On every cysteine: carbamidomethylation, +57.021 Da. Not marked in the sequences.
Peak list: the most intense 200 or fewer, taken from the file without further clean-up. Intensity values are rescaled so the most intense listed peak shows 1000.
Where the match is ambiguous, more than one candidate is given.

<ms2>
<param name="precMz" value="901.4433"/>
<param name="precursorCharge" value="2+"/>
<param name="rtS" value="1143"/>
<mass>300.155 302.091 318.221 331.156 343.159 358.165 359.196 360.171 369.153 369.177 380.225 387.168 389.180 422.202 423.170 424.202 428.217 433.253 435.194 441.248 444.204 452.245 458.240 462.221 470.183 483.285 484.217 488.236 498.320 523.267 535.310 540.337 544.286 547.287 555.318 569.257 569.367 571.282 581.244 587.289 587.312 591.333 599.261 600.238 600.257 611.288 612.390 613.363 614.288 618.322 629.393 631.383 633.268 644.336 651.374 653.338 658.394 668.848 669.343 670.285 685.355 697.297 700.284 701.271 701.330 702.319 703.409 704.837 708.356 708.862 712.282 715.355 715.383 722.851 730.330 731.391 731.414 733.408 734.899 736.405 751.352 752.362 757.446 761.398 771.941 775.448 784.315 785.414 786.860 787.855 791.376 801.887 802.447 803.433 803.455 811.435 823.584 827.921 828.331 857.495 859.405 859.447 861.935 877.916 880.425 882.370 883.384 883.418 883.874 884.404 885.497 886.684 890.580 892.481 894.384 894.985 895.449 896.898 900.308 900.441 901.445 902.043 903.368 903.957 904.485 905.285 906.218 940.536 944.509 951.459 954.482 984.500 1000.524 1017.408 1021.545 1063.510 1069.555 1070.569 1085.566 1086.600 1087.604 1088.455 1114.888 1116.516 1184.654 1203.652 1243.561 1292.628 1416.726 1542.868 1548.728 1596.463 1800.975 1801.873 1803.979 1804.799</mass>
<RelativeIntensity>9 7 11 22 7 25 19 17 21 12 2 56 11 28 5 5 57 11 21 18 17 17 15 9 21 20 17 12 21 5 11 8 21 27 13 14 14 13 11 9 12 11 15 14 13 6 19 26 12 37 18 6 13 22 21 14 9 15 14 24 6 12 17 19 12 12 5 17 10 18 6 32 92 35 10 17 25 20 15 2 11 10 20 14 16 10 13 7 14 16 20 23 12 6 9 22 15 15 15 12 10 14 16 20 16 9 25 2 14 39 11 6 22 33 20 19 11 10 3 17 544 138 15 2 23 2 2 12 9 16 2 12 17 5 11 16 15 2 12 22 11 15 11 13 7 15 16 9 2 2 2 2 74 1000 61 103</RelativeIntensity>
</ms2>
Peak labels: none made
Call: unidentified

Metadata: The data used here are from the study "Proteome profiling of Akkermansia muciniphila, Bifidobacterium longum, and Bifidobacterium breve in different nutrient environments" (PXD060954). The sample analysed here came from Akkermansia muciniphila ATCC BAA-835. Proteins were cut into peptides with trypsin. MS used: timsTOF Pro.